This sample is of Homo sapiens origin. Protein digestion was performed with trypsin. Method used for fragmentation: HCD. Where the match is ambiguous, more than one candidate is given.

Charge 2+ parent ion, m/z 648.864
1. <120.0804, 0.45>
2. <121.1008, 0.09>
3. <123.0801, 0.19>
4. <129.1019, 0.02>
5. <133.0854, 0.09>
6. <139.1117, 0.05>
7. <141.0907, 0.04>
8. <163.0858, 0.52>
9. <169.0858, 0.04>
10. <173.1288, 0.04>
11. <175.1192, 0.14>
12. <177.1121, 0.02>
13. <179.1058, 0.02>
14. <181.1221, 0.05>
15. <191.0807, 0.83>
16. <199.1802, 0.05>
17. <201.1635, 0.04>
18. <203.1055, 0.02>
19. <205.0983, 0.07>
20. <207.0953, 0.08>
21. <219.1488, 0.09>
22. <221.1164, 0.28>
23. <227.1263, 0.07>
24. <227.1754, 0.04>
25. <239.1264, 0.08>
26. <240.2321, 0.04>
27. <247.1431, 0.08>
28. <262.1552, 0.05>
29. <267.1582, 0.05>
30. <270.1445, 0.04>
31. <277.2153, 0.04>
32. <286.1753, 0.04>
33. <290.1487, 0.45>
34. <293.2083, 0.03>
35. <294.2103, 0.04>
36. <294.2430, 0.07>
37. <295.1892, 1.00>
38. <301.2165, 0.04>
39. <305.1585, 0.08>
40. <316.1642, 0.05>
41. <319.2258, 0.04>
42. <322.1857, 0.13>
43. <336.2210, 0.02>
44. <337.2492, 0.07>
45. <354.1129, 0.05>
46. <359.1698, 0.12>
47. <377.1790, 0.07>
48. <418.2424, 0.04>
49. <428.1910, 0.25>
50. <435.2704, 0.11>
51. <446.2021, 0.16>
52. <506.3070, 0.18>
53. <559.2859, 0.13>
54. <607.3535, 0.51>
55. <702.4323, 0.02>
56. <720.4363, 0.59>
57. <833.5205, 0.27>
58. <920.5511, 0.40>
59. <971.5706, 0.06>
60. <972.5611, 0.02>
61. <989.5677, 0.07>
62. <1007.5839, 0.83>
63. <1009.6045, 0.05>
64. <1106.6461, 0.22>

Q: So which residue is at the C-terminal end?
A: That is arginine (R).

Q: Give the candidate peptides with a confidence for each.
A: [+43.0058]-FVSSLLTALFR
Assignment confidence: almost certain, 99%
Not ruled out: none found

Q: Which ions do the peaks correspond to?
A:
ion	m/z
y(9)	1007.5839
b(1)	191.0807
y(6)	720.4363
a(1)	163.0858
y(5)	607.3535
immonium F	120.0804
b(2)	290.1487
y(8)	920.5511
y(7)	833.5205
y(10)	1106.6461
y(4)	506.3070
b(4)-H2O	446.2021
y(1)	175.1192
y(2)	322.1857
b(5)-H2O	559.2859
b(3)-H2O	359.1698
y(3)	435.2704
y(2)-NH3	305.1585
y(9)-H2O	989.5677
b(3)	377.1790
int. LL-CO	199.1802
a(2)	262.1552
int. LTA	286.1753
int. LL	227.1754
y(3)-NH3	418.2424
y(6)-H2O	702.4323

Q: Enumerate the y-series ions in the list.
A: y1, y2, y3, y4, y5, y6, y7, y8, y9 and y10.

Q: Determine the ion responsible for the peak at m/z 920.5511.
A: m/z 920.5511 represents y(8), namely the last 8 residues (SLLTALFR), charge 1+.

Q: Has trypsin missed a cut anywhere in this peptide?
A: It has none.

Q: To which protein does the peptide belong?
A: Fanconi anemia group I protein (FANCI, Q9NVI1), residues 809 to 819.